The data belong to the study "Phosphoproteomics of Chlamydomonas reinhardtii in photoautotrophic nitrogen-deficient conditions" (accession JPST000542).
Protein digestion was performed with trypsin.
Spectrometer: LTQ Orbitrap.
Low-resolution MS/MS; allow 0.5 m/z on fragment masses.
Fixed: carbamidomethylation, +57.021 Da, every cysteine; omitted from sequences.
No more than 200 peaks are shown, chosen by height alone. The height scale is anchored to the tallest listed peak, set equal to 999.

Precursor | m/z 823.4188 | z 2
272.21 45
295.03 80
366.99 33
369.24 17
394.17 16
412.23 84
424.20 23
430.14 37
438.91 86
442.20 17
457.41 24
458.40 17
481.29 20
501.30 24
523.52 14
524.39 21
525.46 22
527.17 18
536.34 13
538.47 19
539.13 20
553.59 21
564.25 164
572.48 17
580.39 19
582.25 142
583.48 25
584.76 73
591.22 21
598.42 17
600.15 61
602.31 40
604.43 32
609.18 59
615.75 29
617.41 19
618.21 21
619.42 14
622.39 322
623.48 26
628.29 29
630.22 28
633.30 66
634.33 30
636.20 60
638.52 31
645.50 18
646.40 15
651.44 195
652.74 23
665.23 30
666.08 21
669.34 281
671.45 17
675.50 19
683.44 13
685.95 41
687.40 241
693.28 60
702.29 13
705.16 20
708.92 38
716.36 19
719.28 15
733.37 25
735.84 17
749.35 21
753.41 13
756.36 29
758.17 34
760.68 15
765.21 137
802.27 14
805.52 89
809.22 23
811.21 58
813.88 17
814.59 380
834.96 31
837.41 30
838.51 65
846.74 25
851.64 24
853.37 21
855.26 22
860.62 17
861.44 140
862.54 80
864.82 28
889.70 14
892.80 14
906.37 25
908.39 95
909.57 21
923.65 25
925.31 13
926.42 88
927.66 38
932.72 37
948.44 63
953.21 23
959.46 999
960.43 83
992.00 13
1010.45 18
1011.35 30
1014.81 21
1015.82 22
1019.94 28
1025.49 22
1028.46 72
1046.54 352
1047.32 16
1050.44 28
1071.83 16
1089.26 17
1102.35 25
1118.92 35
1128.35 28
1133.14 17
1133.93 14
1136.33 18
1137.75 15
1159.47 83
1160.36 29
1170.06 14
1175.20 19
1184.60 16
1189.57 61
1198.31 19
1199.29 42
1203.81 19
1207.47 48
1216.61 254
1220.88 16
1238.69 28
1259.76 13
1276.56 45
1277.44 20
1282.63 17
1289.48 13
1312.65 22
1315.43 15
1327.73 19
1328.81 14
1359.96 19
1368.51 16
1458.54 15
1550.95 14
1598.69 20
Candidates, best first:
1) GTATVGLSPAAPLAS(+79.97)PR [0.99]
Modifications: phosphorylation on S15
Theoretical neutral mass: 1644.8236 Da
Mass error: -0.4 ppm
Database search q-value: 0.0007
Precursor neutral mass: 1644.823 Da
Assigned peaks: 272.21 y2; 412.23 y4-H3PO4 or b5-H2O; 430.14 b5; 438.91 y3; 525.46 y5-H3PO4; 582.25 b7-H2O; 622.39 y6-H3PO4; 669.34 b8-H2O; 687.40 b8; 693.28 y7-H3PO4; 814.59 precursor-H2O 2+; 837.41 b10-H2O; 861.44 y9-H3PO4; 908.39 b11-H2O; 909.57 b11-H2O 13C; 926.42 b11; 948.44 y10-H3PO4; 959.46 y9; 960.43 y9 13C; 1028.46 y10-H2O; 1046.54 y10; 1159.47 y11; 1160.36 y11 13C; 1189.57 b14-H2O; 1216.61 y12; 1276.56 b15-H3PO4; 1277.44 b15-H3PO4 13C